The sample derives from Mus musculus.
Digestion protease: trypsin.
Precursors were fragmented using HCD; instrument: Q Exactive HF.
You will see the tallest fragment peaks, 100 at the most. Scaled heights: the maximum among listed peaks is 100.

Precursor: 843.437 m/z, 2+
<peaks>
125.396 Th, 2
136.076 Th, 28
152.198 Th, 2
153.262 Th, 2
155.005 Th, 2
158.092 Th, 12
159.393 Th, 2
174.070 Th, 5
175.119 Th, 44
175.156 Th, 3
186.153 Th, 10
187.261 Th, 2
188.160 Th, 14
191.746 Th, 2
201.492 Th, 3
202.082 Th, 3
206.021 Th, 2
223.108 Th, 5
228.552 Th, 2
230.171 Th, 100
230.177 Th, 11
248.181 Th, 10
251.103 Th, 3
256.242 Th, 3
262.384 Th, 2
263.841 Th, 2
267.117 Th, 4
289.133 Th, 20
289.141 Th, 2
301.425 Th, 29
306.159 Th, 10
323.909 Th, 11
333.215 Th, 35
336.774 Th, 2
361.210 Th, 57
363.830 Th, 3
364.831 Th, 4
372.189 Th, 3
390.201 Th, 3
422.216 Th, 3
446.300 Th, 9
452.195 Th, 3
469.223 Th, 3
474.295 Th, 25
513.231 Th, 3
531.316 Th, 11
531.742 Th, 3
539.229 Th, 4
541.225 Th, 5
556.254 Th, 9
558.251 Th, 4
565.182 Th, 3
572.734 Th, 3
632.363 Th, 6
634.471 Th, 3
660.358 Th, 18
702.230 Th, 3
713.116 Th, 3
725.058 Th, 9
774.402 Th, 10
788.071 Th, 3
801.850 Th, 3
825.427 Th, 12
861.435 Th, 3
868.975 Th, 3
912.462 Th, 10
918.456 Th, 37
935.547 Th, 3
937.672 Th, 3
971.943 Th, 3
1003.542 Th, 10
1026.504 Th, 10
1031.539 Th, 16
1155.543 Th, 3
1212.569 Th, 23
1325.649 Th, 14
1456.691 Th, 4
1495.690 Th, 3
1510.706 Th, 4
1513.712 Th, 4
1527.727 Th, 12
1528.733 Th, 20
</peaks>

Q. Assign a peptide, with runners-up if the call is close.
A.
- (+229.16)-MIGENSGLVSYMR (confident)

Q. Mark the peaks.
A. 136.076 is Y immonium; 158.092 is y1-NH3+; 175.119 is y1+; 202.082 is int. NS; 223.108 is int. SY-CO; 230.171 is tag ion; 251.103 is int. SY; 289.133 is y2-NH3+; 306.159 is y2+; 333.215 is a1+; 361.210 is b1+; 372.189 is int. NSGL; 446.300 is a2+; 452.195 is y3-NH3+; 469.223 is y3+; 474.295 is b2+; 531.316 is b3+; 539.229 is y4-NH3+; 556.254 is y4+; 632.363 is a4+; 660.358 is b4+; 774.402 is b5+; 825.427 is y7+; 861.435 is b6+; 912.462 is y8+; 918.456 is b7+; 1003.542 is a8+; 1026.504 is y9+; 1031.539 is b8+; 1155.543 is y10+; 1212.569 is y11+; 1325.649 is y12+

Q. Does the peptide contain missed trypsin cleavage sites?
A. It has none.

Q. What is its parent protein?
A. EPM2A-interacting protein 1 (Epm2aip1, Q8VEH5), residues 253 to 265.

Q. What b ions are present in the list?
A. b1, b2, b3, b4, b5, b6, b7 and b8.